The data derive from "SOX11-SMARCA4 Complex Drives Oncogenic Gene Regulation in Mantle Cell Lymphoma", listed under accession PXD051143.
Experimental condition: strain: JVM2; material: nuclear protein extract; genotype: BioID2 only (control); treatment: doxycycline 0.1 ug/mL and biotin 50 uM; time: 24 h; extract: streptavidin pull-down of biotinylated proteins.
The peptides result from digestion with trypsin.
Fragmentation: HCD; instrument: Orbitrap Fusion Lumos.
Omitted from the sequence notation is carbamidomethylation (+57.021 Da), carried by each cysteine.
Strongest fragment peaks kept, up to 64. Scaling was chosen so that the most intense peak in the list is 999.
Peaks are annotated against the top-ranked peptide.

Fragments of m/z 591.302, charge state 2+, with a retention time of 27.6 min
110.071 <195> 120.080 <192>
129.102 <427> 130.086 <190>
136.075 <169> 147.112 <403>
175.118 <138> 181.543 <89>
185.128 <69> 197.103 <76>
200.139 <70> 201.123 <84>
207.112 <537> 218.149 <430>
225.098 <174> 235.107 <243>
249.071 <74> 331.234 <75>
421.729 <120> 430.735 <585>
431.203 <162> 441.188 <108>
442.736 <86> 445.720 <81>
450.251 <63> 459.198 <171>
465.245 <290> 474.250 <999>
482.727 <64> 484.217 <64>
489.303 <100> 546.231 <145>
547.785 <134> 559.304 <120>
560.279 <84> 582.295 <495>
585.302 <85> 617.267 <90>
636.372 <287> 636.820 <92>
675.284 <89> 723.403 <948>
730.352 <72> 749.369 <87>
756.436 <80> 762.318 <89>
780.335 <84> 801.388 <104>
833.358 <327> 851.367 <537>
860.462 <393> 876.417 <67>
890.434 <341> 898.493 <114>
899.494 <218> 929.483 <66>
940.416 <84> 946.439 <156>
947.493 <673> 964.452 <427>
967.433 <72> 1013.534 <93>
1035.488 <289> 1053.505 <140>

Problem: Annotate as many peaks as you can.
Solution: 147.112 -> y1 | 218.149 -> y2 | 331.234 -> y3 | 489.303 -> y5 | 636.372 -> y6 | 723.403 -> y7 | 860.462 -> y8 | 430.735 -> y8(2+) | 947.493 -> y9 | 474.250 -> y9(2+) | 547.785 -> y10(2+) | 235.107 -> b2 | 459.198 -> b4 | 546.231 -> b5 | 780.335 -> b7 | 851.367 -> b8 | 964.452 -> b9 | 482.727 -> b9(2+) | 1035.488 -> b10 | 129.102 -> y1-18 | 130.086 -> y1-17 | 200.139 -> y2-18 | 201.123 -> y2-17 | 421.729 -> y8-18(2+) | 929.483 -> y9-18 | 465.245 -> y9-18(2+) | 441.188 -> b4-18 | 675.284 -> b6-18 | 762.318 -> b7-18 | 833.358 -> b8-18 | 946.439 -> b9-18 | 207.112 -> a2 | 431.203 -> a4 | 582.295 -> prec-18(2+) | 185.128 -> internal AL | 197.103 -> internal SH-28 | 225.098 -> internal SH | 110.071 -> immonium H | 120.080 -> immonium F

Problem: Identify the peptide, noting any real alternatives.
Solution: SFSHSFSALAK, probability 99%

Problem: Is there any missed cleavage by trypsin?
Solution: No, none.

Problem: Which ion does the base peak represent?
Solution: That peak, m/z 474.250, is y9(2+): the last 9 residues (SHSFSALAK), charge 2+.

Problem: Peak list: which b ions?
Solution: b2, b4, b5, b7, b8, b9 and b10.

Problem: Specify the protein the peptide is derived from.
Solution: Nuclear cap-binding protein subunit 1 (NCBP1, Q09161), residues 558 to 568.